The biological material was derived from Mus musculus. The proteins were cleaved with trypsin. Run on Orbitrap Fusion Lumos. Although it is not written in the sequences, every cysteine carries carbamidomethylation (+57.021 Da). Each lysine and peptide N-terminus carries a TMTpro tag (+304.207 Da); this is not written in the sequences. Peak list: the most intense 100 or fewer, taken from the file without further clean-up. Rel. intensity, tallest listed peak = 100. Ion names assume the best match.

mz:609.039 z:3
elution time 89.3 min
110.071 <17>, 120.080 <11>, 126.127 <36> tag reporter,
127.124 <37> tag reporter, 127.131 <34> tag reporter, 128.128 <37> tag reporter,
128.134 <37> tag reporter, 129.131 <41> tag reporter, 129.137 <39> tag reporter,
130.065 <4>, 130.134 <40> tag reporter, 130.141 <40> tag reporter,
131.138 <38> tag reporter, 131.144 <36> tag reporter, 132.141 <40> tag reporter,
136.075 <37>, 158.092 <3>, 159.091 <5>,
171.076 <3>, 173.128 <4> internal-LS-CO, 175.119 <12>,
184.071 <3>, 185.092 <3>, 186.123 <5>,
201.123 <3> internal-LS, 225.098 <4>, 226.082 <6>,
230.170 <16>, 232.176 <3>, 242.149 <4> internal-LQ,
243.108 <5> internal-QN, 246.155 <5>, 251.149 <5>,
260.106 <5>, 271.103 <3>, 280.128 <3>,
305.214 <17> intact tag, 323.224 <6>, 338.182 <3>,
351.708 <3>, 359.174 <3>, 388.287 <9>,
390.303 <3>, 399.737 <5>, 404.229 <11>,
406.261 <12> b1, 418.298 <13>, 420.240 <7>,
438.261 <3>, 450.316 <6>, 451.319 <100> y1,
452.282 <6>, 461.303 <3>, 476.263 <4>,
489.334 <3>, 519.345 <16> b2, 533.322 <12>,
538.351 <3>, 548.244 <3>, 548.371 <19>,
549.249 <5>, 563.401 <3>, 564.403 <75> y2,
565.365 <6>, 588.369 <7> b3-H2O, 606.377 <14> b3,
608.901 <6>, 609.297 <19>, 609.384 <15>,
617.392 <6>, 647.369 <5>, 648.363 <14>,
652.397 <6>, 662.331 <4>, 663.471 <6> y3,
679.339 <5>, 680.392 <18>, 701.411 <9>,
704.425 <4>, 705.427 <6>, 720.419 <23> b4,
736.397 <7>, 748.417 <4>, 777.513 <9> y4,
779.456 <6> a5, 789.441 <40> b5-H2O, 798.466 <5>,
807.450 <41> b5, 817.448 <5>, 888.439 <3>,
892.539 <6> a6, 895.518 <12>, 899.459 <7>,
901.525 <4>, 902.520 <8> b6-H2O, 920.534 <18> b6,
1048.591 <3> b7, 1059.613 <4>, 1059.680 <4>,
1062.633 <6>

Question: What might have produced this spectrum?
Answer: {"TLSNSLQNVIK": "very high, 99%"}

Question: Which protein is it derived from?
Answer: Exocyst complex component 6B (Exoc6b, A6H5Z3), residues 536 to 546.

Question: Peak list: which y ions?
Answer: y1, y2, y3 and y4.

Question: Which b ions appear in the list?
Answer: b1, b2, b3, b4, b5, b6 and b7.

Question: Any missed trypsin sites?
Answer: None were missed.